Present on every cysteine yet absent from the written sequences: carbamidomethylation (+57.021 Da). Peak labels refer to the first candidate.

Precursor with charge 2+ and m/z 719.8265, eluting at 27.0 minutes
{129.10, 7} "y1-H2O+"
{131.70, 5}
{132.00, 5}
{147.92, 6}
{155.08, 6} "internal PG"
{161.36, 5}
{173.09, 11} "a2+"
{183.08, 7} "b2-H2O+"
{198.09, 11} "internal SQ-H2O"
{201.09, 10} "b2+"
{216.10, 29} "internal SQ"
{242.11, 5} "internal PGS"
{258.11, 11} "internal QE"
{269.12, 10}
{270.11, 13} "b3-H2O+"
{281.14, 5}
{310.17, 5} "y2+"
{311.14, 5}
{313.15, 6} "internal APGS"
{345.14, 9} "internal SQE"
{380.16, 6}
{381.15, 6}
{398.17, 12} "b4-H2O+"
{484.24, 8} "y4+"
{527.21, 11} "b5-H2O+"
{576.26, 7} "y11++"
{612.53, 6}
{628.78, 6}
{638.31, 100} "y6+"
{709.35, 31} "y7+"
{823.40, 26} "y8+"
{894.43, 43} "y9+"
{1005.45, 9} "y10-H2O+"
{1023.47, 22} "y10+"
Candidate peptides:
1. EASQEANAPGSSYK | high, 99%
Formula: C59H91N17O25
Monoisotopic mass: 1437.6372 Da
Explained intensity: 86%
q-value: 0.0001
From protein: Probable RNA-binding protein 19 (Rbm19, Q8R3C6)
Taxon: Mus musculus
Measured neutral mass: 1437.638 Da

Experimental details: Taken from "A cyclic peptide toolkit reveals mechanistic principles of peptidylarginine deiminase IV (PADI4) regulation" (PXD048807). The sample originates from Mus musculus. For digestion, trypsin was used. Spectra from Q Exactive, fragmentation method HCD.